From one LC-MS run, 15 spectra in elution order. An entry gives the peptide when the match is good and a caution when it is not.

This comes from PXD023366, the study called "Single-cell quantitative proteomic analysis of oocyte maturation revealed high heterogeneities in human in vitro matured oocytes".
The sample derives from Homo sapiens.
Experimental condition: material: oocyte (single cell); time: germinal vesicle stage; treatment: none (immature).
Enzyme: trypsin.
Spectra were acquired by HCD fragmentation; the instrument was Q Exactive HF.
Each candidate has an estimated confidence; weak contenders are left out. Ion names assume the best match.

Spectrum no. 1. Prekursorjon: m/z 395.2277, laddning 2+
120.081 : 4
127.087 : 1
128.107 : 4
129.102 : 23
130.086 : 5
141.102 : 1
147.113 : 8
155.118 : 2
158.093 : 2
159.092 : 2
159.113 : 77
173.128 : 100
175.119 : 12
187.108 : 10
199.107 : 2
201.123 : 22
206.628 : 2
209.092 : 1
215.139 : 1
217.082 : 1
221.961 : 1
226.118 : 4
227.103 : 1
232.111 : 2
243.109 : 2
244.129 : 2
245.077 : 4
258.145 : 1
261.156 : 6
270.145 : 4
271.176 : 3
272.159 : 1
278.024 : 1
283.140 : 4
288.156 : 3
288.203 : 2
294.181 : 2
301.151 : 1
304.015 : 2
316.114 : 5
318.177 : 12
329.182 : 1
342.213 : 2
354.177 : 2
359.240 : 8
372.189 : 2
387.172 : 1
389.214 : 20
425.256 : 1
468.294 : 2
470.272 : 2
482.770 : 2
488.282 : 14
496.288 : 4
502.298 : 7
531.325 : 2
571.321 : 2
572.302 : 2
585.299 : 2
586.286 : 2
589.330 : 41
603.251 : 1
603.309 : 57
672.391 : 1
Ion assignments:
* 147.113 = y1 +K
* 261.156 = y2 +N
* 318.177 = y3 +G
* 389.214 = y4 +A
* 502.298 = y5 +L
* 589.330 = y6 +S
* 201.123 = b2 +SL
* 288.156 = b3 +S
* 129.102 = y1-H2O
* 130.086 = y1-NH3
* 244.129 = y2-NH3
* 301.151 = y3-NH3
* 372.189 = y4-NH3
* 571.321 = y6-H2O
* 572.302 = y6-NH3
* 270.145 = b3-H2O
* 173.128 = a2
* 243.109 = internal AGN
* 272.159 = internal SLA
* 329.182 = internal SLAG
Rank 1: SLSLAGNK, probability 0.99
Modified residues: none; Molecular formula: C33H60N10O12; Precursor mass error: +2.1 ppm; Residues the ladder does not order: S1-L2

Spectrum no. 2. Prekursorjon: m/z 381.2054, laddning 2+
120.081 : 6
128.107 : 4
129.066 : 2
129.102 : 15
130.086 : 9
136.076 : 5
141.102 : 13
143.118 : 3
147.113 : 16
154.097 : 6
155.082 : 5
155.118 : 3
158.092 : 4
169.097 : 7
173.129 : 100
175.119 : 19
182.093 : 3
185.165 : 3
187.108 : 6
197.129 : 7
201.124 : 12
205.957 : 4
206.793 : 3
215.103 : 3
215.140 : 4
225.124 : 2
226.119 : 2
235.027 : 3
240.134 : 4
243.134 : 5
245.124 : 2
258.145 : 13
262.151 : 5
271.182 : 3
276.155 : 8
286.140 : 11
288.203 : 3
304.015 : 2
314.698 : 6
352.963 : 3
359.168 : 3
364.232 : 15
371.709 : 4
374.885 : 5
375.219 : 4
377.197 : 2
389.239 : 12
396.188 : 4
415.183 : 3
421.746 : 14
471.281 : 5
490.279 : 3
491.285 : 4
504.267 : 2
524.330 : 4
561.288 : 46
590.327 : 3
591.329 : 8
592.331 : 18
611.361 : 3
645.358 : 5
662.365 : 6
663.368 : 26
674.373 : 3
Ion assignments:
* 147.113 = y1 +K
* 276.155 = y2 +E
* 389.239 = y3 +L
* 504.267 = y4 +D
* 561.288 = y5 +G
* 674.373 = y6 +L
* 201.124 = b2 +SL
* 258.145 = b3 +G
* 129.102 = y1-H2O
* 130.086 = y1-NH3
* 240.134 = b3-H2O
* 173.129 = a2
* 215.140 = internal LE-CO
* 225.124 = internal LE-H2O
* 243.134 = internal LE
* 286.140 = internal LGD
* 415.183 = internal GDLE
Rank 1: SLGDLEK, probability 0.99
Modified residues: none; Molecular formula: C32H56N8O13; Precursor mass error: -0.6 ppm; Residues the ladder does not order: none

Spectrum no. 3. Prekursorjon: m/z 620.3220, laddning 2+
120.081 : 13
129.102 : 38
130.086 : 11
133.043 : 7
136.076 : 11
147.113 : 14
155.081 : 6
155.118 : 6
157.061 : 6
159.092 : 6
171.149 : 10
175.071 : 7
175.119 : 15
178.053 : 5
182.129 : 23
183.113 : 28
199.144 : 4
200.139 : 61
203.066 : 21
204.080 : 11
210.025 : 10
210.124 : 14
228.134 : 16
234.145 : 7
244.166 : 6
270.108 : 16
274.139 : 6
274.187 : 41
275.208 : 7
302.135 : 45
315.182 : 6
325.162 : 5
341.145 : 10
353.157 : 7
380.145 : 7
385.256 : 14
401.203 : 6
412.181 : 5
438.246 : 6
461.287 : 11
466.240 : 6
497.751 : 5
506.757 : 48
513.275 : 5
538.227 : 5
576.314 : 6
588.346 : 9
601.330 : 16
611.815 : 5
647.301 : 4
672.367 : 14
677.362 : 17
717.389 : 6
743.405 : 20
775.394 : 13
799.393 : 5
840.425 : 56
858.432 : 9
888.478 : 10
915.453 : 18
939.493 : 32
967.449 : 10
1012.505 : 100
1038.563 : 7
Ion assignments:
* 175.119 = y1 +R
* 385.256 = y3 +PL
* 601.330 = y5 +SE
* 672.367 = y6 +A
* 743.405 = y7 +A
* 858.432 = y8 +D
* 915.453 = y9 +G
* 1012.505 = y10 +P
* 506.757 = y10²⁺
* 228.134 = b2 +QV
* 840.425 = y8-H2O
* 497.751 = y10-H2O²⁺
* 210.124 = b2-H2O
* 200.139 = a2
* 155.081 = internal PG
* 270.108 = internal PGD
* 341.145 = internal PGDA
* 412.181 = internal PGDAA
Rank 1: QVPGDAASEPLR, probability 0.99
Modified residues: none; Molecular formula: C52H86N16O19; Precursor mass error: +3.2 ppm; Residues the ladder does not order: Q1-V2, S8-E9, P10-L11

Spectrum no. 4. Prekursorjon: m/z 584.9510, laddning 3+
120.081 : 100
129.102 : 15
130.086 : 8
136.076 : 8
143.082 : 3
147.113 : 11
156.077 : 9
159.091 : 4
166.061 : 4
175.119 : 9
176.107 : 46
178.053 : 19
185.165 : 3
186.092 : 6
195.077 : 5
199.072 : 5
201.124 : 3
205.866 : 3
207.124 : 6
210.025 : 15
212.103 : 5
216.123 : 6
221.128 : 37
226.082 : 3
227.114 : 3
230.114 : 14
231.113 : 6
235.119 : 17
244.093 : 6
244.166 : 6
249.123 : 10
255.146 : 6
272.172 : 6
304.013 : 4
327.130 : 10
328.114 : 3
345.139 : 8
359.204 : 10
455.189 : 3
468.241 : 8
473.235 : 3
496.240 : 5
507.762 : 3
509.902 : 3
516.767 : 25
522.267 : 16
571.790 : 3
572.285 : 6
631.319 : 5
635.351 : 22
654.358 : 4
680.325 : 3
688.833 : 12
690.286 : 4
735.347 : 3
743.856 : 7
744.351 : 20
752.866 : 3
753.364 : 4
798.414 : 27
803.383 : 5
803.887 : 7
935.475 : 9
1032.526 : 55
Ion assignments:
* 175.119 = y1 +R
* 272.172 = y2 +P
* 359.204 = y3 +S
* 522.267 = y4 +Y
* 635.351 = y5 +I
* 798.414 = y6 +Y
* 935.475 = y7 +H
* 468.241 = y7²⁺
* 1032.526 = y8 +P
* 516.767 = y8²⁺
* 631.319 = y10²⁺ +TQ
* 688.833 = y11²⁺ +D
* 752.866 = y12²⁺ +Q
* 803.383 = y13²⁺ +T
* 249.123 = b2 +FT
* 255.146 = y2-NH3
* 507.762 = y8-H2O²⁺
* 571.790 = y9-H2O²⁺
* 572.285 = y9-NH3²⁺
* 680.325 = y11-NH3²⁺
* 743.856 = y12-H2O²⁺
* 744.351 = y12-NH3²⁺
* 231.113 = b2-H2O
* 221.128 = a2
* 207.124 = internal PH-CO
* 212.103 = internal TQ-H2O
* 230.114 = internal TQ
* 235.119 = internal PH
* 244.093 = internal QD
* 327.130 = internal TQD-H2O
* 345.139 = internal TQD
* 120.081 = imm F
* 136.076 = imm Y
* 753.364 = y12²⁺ iso1
* 803.887 = y13²⁺ iso1
Rank 1: FTQDTQPHYIYSPR, probability 0.99
Modified residues: none; Molecular formula: C80H113N21O24; Precursor mass error: +2.5 ppm; Residues the ladder does not order: T5-Q6

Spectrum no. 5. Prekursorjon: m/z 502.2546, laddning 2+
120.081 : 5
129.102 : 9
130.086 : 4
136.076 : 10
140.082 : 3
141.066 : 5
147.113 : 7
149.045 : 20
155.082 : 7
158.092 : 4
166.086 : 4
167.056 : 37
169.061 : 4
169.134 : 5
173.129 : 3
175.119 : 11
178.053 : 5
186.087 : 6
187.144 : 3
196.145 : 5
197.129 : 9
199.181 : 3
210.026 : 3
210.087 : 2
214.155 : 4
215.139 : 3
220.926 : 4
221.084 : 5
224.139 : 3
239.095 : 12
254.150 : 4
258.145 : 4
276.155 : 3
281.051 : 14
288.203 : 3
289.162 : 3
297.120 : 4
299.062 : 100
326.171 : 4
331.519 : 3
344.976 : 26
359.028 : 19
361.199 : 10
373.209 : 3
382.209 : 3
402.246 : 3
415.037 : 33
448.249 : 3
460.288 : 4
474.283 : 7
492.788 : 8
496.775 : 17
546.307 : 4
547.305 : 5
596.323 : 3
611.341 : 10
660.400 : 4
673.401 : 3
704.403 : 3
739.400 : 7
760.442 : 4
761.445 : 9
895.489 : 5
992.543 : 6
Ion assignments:
* 175.119 = y1 +R
* 289.162 = y2 +N
* 402.246 = y3 +L
* 158.092 = y1-NH3
Rank 1: QAC[Carbamidomethyl]ELLNR, probability 0.55 / anything else, probability 0.45

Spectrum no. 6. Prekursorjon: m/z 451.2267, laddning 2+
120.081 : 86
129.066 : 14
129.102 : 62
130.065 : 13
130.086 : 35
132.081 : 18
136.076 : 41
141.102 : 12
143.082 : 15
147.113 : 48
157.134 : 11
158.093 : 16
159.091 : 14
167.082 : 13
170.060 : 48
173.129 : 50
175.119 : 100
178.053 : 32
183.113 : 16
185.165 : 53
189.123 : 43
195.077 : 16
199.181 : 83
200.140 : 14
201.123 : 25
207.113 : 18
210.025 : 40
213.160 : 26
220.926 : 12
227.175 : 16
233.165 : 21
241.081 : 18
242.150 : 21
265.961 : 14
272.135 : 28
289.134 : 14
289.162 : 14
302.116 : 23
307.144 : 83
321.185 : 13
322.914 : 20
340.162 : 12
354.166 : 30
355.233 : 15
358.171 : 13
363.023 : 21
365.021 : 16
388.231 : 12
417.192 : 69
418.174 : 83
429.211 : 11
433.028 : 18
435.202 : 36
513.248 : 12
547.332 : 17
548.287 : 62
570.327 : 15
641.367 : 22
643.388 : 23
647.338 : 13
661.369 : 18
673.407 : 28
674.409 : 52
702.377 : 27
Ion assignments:
* 147.113 = y1 +K
* 307.144 = y2 +C[Carbamidomethyl]
* 435.202 = y3 +Q
* 548.287 = y4 +L
* 661.369 = y5 +L
* 241.081 = b2 +[Gln->pyro-Glu]-QE
* 354.166 = b3 +L
* 129.102 = y1-H2O
* 130.086 = y1-NH3
* 289.134 = y2-H2O
* 417.192 = y3-H2O
* 418.174 = y3-NH3
* 355.233 = internal LLQ
Rank 1: [Gln->pyro-Glu]-QELLQC[Carbamidomethyl]K, probability 0.99
Modified residues: cyclisation to pyroglutamate on the N-terminus and carbamidomethylation on C6; Molecular formula: C38H64N10O13S; Precursor mass error: +1.5 ppm; Residues the ladder does not order: Q1-E2

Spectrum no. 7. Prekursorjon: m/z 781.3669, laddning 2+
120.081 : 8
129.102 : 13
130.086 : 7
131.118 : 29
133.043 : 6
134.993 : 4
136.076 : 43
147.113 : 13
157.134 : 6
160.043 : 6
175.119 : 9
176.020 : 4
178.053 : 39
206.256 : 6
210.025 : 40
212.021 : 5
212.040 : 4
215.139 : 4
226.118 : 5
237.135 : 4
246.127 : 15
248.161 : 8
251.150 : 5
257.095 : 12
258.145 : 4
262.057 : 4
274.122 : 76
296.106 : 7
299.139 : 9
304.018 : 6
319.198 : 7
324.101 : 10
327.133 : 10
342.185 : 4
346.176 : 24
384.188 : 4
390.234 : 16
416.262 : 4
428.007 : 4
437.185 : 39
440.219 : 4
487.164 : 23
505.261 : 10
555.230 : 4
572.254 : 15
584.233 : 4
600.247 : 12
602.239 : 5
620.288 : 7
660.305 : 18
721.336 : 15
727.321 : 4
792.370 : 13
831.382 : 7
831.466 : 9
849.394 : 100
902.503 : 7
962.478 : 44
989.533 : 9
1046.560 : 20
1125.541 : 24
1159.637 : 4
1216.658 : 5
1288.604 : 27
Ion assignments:
* 147.113 = y1 +K
* 248.161 = y2 +T
* 319.198 = y3 +A
* 390.234 = y4 +A
* 505.261 = y5 +D
* 620.288 = y6 +D
* 721.336 = y7 +T
* 792.370 = y8 +A
* 849.394 = y9 +G
* 962.478 = y10 +I
* 1125.541 = y11 +Y
* 1288.604 = y12 +Y
* 274.122 = b2 +LC[Carbamidomethyl]
* 437.185 = b3 +Y
* 600.247 = b4 +Y
* 129.102 = y1-H2O
* 130.086 = y1-NH3
* 831.382 = y9-H2O
* 246.127 = a2
* 572.254 = a4
* 296.106 = internal C[Carbamidomethyl]Y-CO
* 299.139 = internal YY-CO
* 324.101 = internal C[Carbamidomethyl]Y
* 327.133 = internal YY
* 440.219 = internal YYI
* 487.164 = internal C[Carbamidomethyl]YY
* 133.043 = imm C(cam)
* 136.076 = imm Y
Rank 1: LC[Carbamidomethyl]YYIGATDDAATK, probability 0.99
Modified residues: carbamidomethylation on C2; Molecular formula: C68H104N16O24S; Precursor mass error: +4.0 ppm; Residues the ladder does not order: L1-C2
Apparently also in the isolation window: LGSSGLGSASSIQAAVR (2+), giving y1 175.119, b3 258.145, y4 416.262, y8 831.466, y9 902.503, y10 989.533, y11 1046.560, y12 1159.637, y13 1216.658

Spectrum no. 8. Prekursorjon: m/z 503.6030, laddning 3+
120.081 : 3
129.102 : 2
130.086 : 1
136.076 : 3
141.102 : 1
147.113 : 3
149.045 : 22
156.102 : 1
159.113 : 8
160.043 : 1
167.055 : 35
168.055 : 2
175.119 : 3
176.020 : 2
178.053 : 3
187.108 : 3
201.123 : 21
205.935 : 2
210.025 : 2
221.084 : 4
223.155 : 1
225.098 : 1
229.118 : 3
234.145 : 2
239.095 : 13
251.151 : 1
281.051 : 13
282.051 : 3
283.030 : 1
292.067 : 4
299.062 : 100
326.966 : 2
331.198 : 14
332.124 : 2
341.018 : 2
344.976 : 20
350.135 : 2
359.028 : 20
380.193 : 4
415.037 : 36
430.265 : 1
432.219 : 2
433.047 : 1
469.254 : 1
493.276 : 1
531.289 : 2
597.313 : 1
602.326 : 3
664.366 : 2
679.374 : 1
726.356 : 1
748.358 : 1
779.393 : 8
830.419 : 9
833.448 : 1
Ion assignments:
* 175.119 = y1 +R
* 432.219 = y3 +QE
* 531.289 = y4 +V
* 602.326 = y5 +A
* 830.419 = y7 +PM
* 187.108 = b2 +SV
* 679.374 = b6
* 159.113 = a2
Rank 1: SVLEHLPMAVQER, probability 0.90
Modified residues: none; Molecular formula: C65H109N19O20S; Precursor mass error: +3.6 ppm; Residues the ladder does not order: S1-V2, L3-L6, P7-M8, Q11-E12
Apparently also in the isolation window: DIDSFVPSK (2+), giving y1 147.113, b2 229.118, y2 234.145, y3 331.198, y4 430.265, y6 664.366, y7 779.393

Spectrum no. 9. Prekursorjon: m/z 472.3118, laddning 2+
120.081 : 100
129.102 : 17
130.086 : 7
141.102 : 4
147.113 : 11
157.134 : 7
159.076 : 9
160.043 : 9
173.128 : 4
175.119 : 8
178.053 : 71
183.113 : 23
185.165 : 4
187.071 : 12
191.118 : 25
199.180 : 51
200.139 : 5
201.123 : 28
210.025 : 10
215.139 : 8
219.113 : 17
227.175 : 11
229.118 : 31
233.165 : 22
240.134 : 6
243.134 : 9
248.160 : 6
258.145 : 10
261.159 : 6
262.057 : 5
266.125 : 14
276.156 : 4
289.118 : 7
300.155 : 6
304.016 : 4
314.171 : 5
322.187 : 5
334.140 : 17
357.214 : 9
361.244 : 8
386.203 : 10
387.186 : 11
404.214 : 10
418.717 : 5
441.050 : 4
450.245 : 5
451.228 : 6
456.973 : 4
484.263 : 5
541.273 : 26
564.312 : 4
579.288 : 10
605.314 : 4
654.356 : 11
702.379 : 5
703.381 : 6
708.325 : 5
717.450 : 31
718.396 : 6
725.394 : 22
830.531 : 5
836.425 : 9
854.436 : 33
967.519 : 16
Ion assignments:
* 147.113 = y1 +K
* 248.160 = y2 +T
* 361.244 = y3 +L
* 717.450 = y7
* 830.531 = y8 +I
* 227.175 = b2 +LI
* 129.102 = y1-H2O
* 130.086 = y1-NH3
* 199.180 = a2
Rank 1: LIGSIVLTK, probability 0.99
Modified residues: none; Molecular formula: C44H82N10O12; Precursor mass error: -2.5 ppm; Residues the ladder does not order: G3-V6
Apparently also in the isolation window: LDAFIEALHQEK (3+), giving b2 229.118, y2 276.156, b3 300.155, y3 404.214, y4 541.273, y5 654.356, y6 725.394, y7 854.436, y8 967.519

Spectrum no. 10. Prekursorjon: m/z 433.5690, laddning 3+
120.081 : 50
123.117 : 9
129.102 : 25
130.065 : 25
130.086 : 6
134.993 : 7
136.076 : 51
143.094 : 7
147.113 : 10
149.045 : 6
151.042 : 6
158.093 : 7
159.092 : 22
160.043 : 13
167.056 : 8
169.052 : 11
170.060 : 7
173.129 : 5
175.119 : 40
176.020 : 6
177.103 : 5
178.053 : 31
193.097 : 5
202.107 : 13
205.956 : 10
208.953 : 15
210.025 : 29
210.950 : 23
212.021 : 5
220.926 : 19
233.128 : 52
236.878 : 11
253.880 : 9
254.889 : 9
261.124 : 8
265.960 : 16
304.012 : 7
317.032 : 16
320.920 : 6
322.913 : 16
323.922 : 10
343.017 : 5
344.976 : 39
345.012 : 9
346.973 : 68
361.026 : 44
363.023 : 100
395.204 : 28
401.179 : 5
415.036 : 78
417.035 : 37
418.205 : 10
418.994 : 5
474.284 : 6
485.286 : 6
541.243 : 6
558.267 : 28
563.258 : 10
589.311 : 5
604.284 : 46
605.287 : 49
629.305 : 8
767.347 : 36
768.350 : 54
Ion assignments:
* 175.119 = y1 +R
* 395.204 = y3 +GY
* 558.267 = y4 +Y
* 629.305 = y5 +A
* 158.093 = y1-NH3
* 541.243 = y4-NH3
* 136.076 = imm Y
* 159.092 = imm W
Rank 1: LKLEWAYGYR, probability 0.90
Modified residues: none; Molecular formula: C63H91N15O15; Precursor mass error: +2.5 ppm; Residues the ladder does not order: L1-W5, G8-Y9

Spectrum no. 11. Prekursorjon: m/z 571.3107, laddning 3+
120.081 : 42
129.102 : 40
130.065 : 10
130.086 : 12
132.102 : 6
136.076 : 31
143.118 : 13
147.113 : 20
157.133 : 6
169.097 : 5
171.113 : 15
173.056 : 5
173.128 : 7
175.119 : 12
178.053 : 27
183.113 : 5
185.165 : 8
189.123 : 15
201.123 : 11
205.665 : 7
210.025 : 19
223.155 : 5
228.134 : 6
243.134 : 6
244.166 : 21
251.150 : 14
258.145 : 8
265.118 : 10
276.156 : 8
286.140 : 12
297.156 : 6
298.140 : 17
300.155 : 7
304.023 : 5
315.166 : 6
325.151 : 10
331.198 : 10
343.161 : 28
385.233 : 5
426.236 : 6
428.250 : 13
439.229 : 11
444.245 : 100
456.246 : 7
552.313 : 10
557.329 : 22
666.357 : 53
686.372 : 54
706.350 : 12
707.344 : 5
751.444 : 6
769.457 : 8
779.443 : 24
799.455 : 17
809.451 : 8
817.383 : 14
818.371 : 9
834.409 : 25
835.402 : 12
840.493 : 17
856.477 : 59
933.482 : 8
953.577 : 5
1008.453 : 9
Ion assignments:
* 147.113 = y1 +K
* 244.166 = y2 +P
* 331.198 = y3 +S
* 706.350 = y6 +NNF
* 834.409 = y7 +Q
* 933.482 = y8 +V
* 251.150 = b2 +HL
* 439.229 = b4 +TS
* 552.313 = b5 +L
* 666.357 = b6 +N
* 779.443 = b7 +L
* 129.102 = y1-H2O
* 130.086 = y1-NH3
* 817.383 = y7-NH3
* 223.155 = a2
* 751.444 = a7
* 297.156 = internal SLN-H2O
* 315.166 = internal SLN
* 428.250 = internal SLNL
* 120.081 = imm F
Rank 1: HLTSLNLVQNNFSPK, probability 0.99
Modified residues: none; Molecular formula: C76H122N22O23; Precursor mass error: +2.9 ppm; Residues the ladder does not order: H1-L2, T3-S4, N10-F12

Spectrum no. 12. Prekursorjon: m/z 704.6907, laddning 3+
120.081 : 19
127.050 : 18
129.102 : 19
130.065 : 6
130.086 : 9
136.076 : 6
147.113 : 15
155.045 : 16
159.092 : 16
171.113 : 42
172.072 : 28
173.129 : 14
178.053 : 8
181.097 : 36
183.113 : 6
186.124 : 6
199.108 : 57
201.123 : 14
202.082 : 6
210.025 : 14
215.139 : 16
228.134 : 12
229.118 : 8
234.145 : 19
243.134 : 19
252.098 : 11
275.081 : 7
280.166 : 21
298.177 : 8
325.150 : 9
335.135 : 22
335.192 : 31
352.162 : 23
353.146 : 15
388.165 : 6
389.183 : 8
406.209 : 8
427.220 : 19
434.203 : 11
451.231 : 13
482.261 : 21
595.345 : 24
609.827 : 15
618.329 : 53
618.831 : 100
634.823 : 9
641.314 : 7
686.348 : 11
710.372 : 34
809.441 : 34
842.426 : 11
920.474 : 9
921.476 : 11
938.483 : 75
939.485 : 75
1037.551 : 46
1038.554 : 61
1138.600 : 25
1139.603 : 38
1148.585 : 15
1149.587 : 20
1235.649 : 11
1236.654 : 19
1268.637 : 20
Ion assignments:
* 147.113 = y1 +K
* 842.426 = y7
* 1268.637 = y11
* 634.823 = y11²⁺
* 243.134 = b2 +LE
* 129.102 = y1-H2O
* 130.086 = y1-NH3
* 938.483 = y8-NH3
* 1038.554 = y9-H2O
* 215.139 = a2
* 136.076 = imm Y
* 939.485 = y8-NH3 iso1
Rank 1: LEIC[Carbamidomethyl]NLTPDTLTSDTYKK, probability 0.60 / anything else, probability 0.40

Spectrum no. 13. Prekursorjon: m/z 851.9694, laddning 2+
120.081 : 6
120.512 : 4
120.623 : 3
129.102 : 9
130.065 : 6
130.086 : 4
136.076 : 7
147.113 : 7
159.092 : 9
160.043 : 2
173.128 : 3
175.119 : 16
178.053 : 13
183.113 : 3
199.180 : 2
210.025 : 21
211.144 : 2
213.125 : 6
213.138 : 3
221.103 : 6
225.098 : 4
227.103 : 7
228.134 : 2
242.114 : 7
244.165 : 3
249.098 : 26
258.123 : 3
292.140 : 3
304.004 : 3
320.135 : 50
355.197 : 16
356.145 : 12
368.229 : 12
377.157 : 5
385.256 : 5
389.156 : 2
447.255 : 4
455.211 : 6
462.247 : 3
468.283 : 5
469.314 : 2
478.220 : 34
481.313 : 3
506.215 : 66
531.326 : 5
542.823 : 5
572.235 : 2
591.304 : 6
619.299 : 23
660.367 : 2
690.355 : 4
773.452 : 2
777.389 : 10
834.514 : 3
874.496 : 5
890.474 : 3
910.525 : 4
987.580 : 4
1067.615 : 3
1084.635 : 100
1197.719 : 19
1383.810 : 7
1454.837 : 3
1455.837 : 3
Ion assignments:
* 175.119 = y1 +R
* 531.326 = y4 +IKD
* 660.367 = y5 +E
* 773.452 = y6 +I
* 874.496 = y7 +T
* 987.580 = y8 +L
* 1084.635 = y9 +P
* 542.823 = y9²⁺
* 1197.719 = y10 +L
* 1383.810 = y11 +W
* 1454.837 = y12 +A
* 249.098 = b2 +[Gln->pyro-Glu]-QH
* 320.135 = b3 +A
* 506.215 = b4 +W
* 619.299 = b5 +L
* 1067.615 = y9-NH3
* 221.103 = a2
* 292.140 = a3
* 478.220 = a4
* 591.304 = a5
* 211.144 = internal LP
* 258.123 = internal AW
* 159.092 = imm W
* 1455.837 = y12 iso1
Rank 1: [Gln->pyro-Glu]-QHAWLPLTIEIKDR, probability 0.99
Modified residues: cyclisation to pyroglutamate on the N-terminus; Molecular formula: C79H123N21O21; Precursor mass error: +2.4 ppm; Residues the ladder does not order: Q1-H2, I11-D13

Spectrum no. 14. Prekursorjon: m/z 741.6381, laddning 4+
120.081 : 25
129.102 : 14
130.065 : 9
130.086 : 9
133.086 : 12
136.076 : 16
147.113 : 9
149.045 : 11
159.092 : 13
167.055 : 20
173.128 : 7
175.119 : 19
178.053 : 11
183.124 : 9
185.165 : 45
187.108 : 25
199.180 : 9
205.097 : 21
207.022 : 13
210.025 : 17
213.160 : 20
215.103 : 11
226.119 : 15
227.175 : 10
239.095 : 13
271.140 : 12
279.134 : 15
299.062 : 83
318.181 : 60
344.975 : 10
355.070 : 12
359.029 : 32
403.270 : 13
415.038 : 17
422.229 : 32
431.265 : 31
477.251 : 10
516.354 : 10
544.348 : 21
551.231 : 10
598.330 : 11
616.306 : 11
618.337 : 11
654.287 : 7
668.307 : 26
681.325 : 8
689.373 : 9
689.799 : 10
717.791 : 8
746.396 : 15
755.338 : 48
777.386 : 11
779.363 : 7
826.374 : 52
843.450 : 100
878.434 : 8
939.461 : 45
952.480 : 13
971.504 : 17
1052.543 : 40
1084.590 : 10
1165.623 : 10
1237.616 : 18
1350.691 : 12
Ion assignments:
* 175.119 = y1 +R
* 618.337 = y6
* 689.373 = y7 +A
* 746.396 = y8 +G
* 843.450 = y9 +P
* 422.229 = y9²⁺
* 971.504 = y10 +Q
* 1084.590 = y11 +L
* 215.103 = b2 +DV
* 598.330 = b5 +NLR
* 952.480 = b8 +PEQ
* 1237.616 = b11 +LGD
* 1350.691 = b12 +I
* 187.108 = a2
* 226.119 = internal PGA
* 271.140 = internal VGN
Rank 1: DVNLRPEQLGDIC[Carbamidomethyl]VGNVLQPGAGAIMAR, probability 0.90
Modified residues: carbamidomethylation on C13; Molecular formula: C125H211N39O40S2; Precursor mass error: +3.9 ppm; Residues the ladder does not order: D1-V2, N3-R5, P6-Q8, L9-D11, C13-V17, G23-A27

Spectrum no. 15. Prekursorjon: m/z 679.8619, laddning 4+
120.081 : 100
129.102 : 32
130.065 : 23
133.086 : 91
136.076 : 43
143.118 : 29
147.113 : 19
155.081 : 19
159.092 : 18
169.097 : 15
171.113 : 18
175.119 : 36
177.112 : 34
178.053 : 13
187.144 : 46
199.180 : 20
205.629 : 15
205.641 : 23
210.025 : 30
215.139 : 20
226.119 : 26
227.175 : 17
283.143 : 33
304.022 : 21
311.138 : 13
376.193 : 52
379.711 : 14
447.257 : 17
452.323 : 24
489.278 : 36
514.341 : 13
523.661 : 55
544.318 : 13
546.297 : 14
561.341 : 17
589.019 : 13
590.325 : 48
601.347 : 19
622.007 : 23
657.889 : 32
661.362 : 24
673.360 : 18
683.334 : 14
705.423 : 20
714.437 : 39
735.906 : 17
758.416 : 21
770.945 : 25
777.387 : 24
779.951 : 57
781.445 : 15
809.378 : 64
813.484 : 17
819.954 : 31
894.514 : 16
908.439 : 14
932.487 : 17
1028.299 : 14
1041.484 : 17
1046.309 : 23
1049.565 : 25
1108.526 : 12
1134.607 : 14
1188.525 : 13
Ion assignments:
* 147.113 = y1 +K
* 809.378 = y8
* 908.439 = y9 +V
* 1108.526 = y11 +EA
* 452.323 = b4
* 813.484 = b7 +PYT
* 129.102 = y1-H2O
* 447.257 = b8-NH3²⁺
* 661.362 = b13-H2O²⁺
* 120.081 = imm F
* 136.076 = imm Y
Rank 1: KPLLPYTPGSDVAGVIEAVGDNASAFK, probability 0.60 / anything else, probability 0.40